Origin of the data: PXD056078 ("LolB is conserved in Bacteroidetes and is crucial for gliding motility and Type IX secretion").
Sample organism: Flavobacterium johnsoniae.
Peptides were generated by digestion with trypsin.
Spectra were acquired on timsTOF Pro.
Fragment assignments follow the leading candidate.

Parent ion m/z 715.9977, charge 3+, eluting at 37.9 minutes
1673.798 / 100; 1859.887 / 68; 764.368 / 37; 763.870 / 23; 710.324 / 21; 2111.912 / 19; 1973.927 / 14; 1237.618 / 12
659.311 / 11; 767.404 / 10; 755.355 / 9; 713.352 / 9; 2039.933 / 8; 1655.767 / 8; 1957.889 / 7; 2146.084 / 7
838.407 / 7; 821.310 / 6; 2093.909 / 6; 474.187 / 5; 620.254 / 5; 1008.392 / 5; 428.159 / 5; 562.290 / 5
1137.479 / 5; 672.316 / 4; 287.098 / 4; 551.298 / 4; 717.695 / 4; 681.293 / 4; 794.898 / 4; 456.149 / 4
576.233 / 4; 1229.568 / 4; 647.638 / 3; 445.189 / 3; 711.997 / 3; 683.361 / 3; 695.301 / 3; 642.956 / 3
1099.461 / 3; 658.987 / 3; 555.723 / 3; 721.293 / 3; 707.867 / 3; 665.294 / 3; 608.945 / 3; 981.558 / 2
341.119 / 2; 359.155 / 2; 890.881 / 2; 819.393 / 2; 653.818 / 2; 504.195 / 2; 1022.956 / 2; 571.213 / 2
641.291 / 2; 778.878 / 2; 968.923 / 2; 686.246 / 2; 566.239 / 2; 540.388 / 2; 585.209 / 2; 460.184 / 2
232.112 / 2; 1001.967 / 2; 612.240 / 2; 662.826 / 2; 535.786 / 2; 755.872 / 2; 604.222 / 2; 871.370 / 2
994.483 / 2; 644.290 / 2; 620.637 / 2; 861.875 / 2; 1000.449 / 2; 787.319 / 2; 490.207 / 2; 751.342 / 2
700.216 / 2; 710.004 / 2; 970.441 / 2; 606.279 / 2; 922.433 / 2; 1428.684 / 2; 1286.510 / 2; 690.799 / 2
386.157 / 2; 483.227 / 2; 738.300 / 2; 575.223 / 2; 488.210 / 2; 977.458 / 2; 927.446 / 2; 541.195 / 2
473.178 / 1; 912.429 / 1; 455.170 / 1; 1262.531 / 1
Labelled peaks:
m/z 994.483: y8
m/z 1237.618: y10 +DK
m/z 662.826: y11^2+ +S
m/z 713.352: y12^2+ +T
m/z 763.870: y13^2+ +T
m/z 1673.798: y14 +F
m/z 1859.887: y15 +W
m/z 620.637: y15^3+
m/z 1973.927: y16 +N
m/z 287.098: b3 +DGN
m/z 473.178: b4 +W
m/z 620.254: b5 +F
m/z 721.293: b6 +T
m/z 690.799: b12^2+
m/z 1000.449: b17^2+
m/z 977.458: y8-NH3
m/z 653.818: y11-H2O^2+
m/z 755.355: y13-NH3^2+
m/z 1655.767: y14-H2O
m/z 455.170: b4-H2O
m/z 456.149: b4-NH3
m/z 710.004: prec-H2O^3+
m/z 710.324: prec-NH3^3+
m/z 764.368: y13^2+ isotope
Putative IDs:
#1 DGNWFTTSDKNNFETLEK	confident, 99%
Formula: C94H136N24O34
Monoisotopic mass: 2144.9651 Da
Error: +2.9 ppm
Explained intensity: 57%
Bond coverage: 10 of 17
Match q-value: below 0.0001
Observed mass: 2144.971 Da